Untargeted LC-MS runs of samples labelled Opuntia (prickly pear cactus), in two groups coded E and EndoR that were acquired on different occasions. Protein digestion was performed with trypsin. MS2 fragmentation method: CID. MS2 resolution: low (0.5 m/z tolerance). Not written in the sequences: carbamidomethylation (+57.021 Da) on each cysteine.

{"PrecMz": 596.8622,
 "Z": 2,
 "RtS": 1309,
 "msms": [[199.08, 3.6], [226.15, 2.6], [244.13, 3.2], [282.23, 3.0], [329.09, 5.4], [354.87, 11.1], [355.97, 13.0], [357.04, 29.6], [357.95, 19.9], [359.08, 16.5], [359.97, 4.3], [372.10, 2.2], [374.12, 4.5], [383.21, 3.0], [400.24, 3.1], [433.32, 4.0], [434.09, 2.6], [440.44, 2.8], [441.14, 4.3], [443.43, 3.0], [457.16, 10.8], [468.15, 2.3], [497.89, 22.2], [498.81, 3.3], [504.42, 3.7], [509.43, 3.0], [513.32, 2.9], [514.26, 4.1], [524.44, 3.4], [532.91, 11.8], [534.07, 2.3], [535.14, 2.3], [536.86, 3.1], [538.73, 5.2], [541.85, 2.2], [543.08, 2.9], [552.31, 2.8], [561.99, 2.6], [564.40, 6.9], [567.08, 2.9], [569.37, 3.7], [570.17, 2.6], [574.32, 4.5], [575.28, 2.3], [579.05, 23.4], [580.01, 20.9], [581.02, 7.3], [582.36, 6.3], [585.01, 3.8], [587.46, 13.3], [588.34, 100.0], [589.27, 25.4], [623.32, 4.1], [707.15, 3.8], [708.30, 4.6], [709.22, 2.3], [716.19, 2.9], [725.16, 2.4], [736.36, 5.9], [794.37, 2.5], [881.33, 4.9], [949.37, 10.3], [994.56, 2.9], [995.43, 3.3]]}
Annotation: {"y2": 244.13, "y3": 400.24, "y4": 457.16, "y7": 794.37, "y8": 881.33, "y9": 994.56, "y9^2+": 497.89, "b2": 199.08, "b6": 623.32, "b7": 736.36, "b9": 949.37, "y3-17": 383.21, "b5-18": 468.15, "precursor-18^2+": 587.46}
ID: VVLSSHLGRPK (99%)
Mods: none
Monoisotopic mass: 1191.7088 Da
Share of listed intensity explained: 18%
Bonds covered: 7 of 10